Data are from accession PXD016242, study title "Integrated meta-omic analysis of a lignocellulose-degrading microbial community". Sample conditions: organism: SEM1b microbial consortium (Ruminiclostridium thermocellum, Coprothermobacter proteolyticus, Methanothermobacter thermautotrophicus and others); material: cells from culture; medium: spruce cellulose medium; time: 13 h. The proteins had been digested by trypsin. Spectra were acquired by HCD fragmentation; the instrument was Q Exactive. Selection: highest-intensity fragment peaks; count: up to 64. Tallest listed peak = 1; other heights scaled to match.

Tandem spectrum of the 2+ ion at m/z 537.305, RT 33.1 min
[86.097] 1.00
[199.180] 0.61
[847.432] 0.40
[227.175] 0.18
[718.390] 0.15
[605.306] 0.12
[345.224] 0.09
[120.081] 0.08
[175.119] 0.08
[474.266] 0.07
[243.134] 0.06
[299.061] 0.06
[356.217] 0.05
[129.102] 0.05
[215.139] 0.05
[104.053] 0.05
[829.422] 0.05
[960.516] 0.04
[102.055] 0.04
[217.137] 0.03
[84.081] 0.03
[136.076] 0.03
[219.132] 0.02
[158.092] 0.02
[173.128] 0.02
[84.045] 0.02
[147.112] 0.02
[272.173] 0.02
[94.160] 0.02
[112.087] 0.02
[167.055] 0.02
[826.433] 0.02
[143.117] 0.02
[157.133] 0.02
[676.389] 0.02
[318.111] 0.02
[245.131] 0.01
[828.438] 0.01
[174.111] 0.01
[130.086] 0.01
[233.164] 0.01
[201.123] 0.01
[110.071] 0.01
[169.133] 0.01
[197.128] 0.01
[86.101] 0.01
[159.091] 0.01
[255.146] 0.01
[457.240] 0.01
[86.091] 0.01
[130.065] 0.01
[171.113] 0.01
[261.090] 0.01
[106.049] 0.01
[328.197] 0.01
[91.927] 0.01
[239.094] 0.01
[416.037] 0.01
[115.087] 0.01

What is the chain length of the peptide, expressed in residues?
Its length is 9 residues.

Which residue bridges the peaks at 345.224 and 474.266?
Delta = 129.042; match: glutamate (E) (residue mass 129.043).

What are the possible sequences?
1) LIELMEGLR (almost certain, 99%)

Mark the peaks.
86.097	immonium L/I
199.180	a2
847.432	y7
227.175	b2
718.390	y6
605.306	y5
345.224	y3
175.119	y1
474.266	y4
243.134	int IE
356.217	b3
215.139	int IE-CO
104.053	immonium M
829.422	y7-H2O
960.516	y8
102.055	immonium E
217.137	int LM-CO
158.092	y1-NH3
84.045	immonium E-H2O
112.087	immonium R-NH3
143.117	int GL-CO
318.111	int MEG
245.131	int LM
457.240	y4-NH3
171.113	int GL
261.090	int ME
328.197	y3-NH3

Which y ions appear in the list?
y1, y3, y4, y5, y6, y7 and y8.

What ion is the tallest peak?
Peak m/z 86.097 -> immonium L/I: the immonium ion of leucine or isoleucine.

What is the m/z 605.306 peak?
The peak at m/z 605.306 is y5: the last 5 residues (MEGLR), charge 1+.